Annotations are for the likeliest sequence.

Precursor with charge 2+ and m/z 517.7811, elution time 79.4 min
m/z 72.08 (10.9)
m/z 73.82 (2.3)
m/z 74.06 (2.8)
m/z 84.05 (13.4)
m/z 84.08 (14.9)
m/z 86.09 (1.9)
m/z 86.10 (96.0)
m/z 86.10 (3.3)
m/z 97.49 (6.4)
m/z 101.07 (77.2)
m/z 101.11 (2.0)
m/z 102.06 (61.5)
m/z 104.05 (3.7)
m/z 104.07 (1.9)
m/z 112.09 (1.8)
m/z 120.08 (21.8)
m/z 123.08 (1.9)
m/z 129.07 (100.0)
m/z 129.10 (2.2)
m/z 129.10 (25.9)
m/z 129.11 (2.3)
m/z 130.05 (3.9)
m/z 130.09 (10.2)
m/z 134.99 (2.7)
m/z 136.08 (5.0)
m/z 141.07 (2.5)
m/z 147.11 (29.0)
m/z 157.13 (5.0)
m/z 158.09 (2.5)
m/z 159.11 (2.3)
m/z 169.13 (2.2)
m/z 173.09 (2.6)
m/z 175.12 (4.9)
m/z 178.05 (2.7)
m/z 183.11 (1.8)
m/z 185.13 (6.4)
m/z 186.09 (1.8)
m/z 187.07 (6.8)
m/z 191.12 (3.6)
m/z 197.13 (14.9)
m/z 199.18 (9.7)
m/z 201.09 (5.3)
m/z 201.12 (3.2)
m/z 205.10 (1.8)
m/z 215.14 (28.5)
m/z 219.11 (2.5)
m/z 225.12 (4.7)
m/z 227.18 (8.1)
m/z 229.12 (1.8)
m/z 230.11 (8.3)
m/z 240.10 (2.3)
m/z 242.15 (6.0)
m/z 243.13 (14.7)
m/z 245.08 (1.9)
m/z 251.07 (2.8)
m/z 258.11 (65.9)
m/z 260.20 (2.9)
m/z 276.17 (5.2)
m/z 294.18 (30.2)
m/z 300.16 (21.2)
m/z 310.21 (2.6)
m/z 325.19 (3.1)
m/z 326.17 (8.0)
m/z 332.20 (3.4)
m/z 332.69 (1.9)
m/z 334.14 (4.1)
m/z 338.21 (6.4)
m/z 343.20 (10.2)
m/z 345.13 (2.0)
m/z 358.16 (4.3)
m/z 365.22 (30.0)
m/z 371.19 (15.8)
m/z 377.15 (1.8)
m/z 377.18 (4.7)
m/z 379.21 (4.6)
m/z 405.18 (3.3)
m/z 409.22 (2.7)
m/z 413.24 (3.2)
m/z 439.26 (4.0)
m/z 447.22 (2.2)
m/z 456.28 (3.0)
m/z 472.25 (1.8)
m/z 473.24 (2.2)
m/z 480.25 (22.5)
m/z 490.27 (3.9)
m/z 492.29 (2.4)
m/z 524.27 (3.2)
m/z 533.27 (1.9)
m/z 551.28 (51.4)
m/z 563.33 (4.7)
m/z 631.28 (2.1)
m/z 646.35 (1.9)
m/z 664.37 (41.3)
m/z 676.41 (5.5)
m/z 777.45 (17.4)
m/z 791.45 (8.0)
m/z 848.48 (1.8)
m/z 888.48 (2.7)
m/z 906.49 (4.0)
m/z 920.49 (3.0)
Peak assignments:
147.11 y(1)
294.18 y(2)
365.22 y(3)
480.25 y(4)
551.28 y(5)
664.37 y(6)
332.69 y(6)²⁺
777.45 y(7)
906.49 y(8)
129.07 b(2)
258.11 b(3)
371.19 b(4)
129.10 y(1)-H2O
130.09 y(1)-NH3
276.17 y(2)-H2O
888.48 y(8)-H2O
240.10 b(3)-H2O
101.07 a(2)
230.11 a(3)
343.20 a(4)
157.13 int(LA-CO)
173.09 int(AE-CO)
185.13 int(LA)
187.07 int(AN[+0.9840])
191.12 int(AF-CO)
199.18 int(LL-CO)
201.09 int(AE)
215.14 int(EL-CO)
219.11 int(AF)
225.12 int(EL-H2O)
227.18 int(LL)
243.13 int(EL)
300.16 int(LAN[+0.9840])
334.14 int(N[+0.9840]AF)
405.18 int(AN[+0.9840]AF)
413.24 int(LLAN[+0.9840])
84.05 E-H2O immonium
84.08 K-NH3 immonium
86.10 L/I immonium
101.11 K immonium
102.06 E immonium
120.08 F immonium
Peptide: GAELLAN[+0.9840]AFK, probability 99%
Cleavages seen: 8 of 9
Order taken from the database: G1-A2

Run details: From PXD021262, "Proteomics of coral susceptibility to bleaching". Sample conditions: organism: Montipora capitata; material: coral tissue and skeletal matrix. Digestion: trypsin. Fragmentation was carried out by HCD, with Q Exactive as the instrument.